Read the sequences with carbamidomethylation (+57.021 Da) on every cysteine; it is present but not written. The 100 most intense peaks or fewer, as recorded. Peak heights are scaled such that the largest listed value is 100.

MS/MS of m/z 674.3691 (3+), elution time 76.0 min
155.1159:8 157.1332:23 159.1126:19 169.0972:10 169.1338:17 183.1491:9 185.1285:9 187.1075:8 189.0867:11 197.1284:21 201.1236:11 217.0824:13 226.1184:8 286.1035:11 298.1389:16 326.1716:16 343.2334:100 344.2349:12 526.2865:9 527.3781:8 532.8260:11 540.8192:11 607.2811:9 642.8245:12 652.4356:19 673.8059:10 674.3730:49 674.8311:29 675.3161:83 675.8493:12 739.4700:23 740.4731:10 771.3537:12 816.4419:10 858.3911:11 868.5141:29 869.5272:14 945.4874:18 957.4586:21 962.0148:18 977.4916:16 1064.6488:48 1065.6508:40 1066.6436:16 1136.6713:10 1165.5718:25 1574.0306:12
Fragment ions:
a(2) 159.1126
b(2)-H2O 169.0972
int(PV-CO) 169.1338
b(2) 187.1075
int(SE-CO) 189.0867
int(PV) 197.1284
int(SE) 217.0824
b(3)-H2O 298.1389
int(PVE) 326.1716
y(3) 343.2334
y(3) isotope 344.2349
y(10)++ 532.8260
y(6) 652.4356
y(7) 739.4700
y(7) isotope 740.4731
y(8) 868.5141
b(9) 957.4586
y(10) 1064.6488
y(10) isotope 1065.6508
Best hit: VSEQEANKAPVESPLVPVK
Match confidence: 0.90
Alternative assignments: none
Mods: none | Calculated monoisotopic mass: 2020.0841 Da | Mass error: +0.7 ppm | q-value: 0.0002 | Taxon: Aquifex aeolicus

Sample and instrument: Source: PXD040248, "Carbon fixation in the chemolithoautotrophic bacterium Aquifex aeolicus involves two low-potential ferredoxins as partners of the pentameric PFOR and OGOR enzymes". Taxon: Aquifex aeolicus. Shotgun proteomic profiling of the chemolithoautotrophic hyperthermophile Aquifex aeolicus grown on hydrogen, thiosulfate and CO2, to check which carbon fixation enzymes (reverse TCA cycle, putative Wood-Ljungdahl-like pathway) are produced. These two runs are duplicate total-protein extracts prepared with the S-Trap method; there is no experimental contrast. Sample conditions: strain: VF5; material: cells; medium: SME mineral medium with thiosulfate under H2/CO2; time: late exponential phase; extract: total protein extract (5% SDS), S-Trap digestion. Proteolysis: trypsin. The mass spectrometer used was Q Exactive, with HCD as the fragmentation method.